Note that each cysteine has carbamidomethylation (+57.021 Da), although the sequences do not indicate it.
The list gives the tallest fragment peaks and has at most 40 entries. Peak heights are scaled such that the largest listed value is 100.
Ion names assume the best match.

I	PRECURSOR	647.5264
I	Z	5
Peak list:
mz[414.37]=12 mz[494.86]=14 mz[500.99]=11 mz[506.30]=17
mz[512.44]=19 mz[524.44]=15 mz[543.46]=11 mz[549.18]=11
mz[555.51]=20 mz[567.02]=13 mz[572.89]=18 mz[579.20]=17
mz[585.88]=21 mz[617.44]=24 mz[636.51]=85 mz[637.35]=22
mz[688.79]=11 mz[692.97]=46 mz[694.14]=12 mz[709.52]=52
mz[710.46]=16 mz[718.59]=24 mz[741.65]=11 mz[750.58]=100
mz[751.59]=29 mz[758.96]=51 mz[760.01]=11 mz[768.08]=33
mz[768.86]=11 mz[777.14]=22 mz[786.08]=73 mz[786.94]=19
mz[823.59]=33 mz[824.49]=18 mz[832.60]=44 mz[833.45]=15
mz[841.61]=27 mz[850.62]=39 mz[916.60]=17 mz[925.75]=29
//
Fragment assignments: y4+ = 414.37, y5+ +E = 543.46, y10++ = 585.88, y11++ +T = 636.51, y12++ +L = 692.97, y13++ +D = 750.58, y14++ +A = 786.08, y14+++ = 524.44, y15++ +E = 850.62, b12++ = 718.59, b13++ +V = 768.08, b14++ +E = 832.60, b16++ +AD = 925.75, b14-H2O++ = 823.59, b16-H2O++ = 916.60
Top hit: ELCPDAKHELELVEADLTKPESWEPAVK (90%)
Modifications: only the fixed ones | Molecular formula: C143H225N35O48S | Theoretical neutral mass: 3232.5962 Da | Mass error: -0.2 ppm | Explained intensity: 54% | Bond coverage: 9 of 27 | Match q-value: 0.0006 | Neutral mass: 3232.596 Da | Order not fixed by the main ion series: E1-L12, K19-W23, P25-K28

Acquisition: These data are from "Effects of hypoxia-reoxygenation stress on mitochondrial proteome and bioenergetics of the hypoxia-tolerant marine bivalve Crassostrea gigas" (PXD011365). Taxonomy: Magallana gigas. The digest was prepared with trypsin. The fragment scans are low resolution (about ±0.5 m/z).